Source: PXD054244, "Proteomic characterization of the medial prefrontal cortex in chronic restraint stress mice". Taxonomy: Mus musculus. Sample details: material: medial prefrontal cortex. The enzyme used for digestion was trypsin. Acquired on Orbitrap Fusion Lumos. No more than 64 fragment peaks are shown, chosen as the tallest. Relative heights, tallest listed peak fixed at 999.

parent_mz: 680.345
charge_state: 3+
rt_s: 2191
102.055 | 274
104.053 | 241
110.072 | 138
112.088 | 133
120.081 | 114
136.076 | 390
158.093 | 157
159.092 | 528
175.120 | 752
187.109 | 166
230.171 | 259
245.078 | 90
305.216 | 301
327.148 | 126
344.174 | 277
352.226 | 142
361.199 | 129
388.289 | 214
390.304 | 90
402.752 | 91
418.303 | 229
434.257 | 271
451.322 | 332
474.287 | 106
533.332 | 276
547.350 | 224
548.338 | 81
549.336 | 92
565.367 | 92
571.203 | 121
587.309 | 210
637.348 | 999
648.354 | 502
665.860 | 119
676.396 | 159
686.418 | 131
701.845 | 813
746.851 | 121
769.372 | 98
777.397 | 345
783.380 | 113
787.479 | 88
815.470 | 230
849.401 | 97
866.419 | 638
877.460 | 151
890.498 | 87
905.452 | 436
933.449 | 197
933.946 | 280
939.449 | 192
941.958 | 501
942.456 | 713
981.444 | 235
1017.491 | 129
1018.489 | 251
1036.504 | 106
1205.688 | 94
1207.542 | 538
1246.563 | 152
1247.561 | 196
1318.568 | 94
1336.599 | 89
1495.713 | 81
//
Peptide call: [TMTpro]-IEREPEDNDYLWR (99%)
Modified residues: a TMTpro tag on the N-terminus
Elemental formula: C84[13C]7H136N22[15N]2O29
Monoisotopic mass: 2038.0081 Da
Share of listed intensity explained: 53%
Bonds covered: 10 of 12
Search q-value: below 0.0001
Protein match: Anion exchange protein (Slc4a4, E9Q8N8)
Location: 1074-1086
Observed mass: 2038.013 Da
Assignments: 102.06 -> Imm-E; 112.09 -> Imm-R-NH3; 136.08 -> Imm-Y; 158.09 -> y1-NH3; 159.09 -> Imm-W; 175.12 -> y1; 245.08 -> ED internal; 305.22 -> cleaved tag; 344.17 -> y2-NH3; 352.23 -> b3^2; 361.20 -> y2; 390.30 -> a1; 418.30 -> b1; 474.29 -> y3; 547.35 -> b2; 571.20 -> PEDND internal; 587.31 -> b7^2; 637.35 -> y4; 686.42 -> b3-NH3; 701.85 -> b9^2; 746.85 -> y11^2; 783.38 -> b10^2; 815.47 -> b4-NH3; 849.40 -> y6-NH3; 866.42 -> y6; 981.44 -> y7; 1207.54 -> y9; 1318.57 -> y10-H2O; 1336.60 -> y10